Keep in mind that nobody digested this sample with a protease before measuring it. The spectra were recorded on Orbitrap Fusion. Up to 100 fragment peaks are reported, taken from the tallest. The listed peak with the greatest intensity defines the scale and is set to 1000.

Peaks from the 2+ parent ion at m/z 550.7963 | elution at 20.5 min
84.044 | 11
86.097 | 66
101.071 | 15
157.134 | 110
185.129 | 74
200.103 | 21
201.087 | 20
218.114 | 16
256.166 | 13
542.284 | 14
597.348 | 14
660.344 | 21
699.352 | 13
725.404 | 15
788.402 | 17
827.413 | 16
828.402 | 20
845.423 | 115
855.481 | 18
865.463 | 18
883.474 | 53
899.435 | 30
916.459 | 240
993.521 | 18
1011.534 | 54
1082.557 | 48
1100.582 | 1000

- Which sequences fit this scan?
  ALAGQRQGTQA [0.99]

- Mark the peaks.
  84.044 imm. Q-NH3 | 86.097 imm. L/I | 101.071 imm. Q | 157.134 a2 | 185.129 b2 | 200.103 y2-H2O | 201.087 y2-NH3 | 218.114 y2 | 256.166 b3 | 542.284 prec-NH3++ | 597.348 b6 | 660.344 y6 | 725.404 b7 | 788.402 y7 | 827.413 y8-H2O | 828.402 y8-NH3 | 845.423 y8 | 855.481 a9 | 865.463 b9-H2O | 883.474 b9 | 899.435 y9-NH3 | 916.459 y9 | 993.521 b10-H2O | 1011.534 b10 | 1100.582 prec

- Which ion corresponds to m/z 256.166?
  The peak at m/z 256.166 is assigned to b3, which represents the first 3 residues (ALA), charge 1+.

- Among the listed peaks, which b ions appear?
  b2, b3, b6, b7, b9 and b10.

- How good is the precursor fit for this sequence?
  The calculated m/z equals 550.7940; accordingly, the error equals +4.2 ppm.

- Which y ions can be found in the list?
  y2, y6, y7, y8 and y9.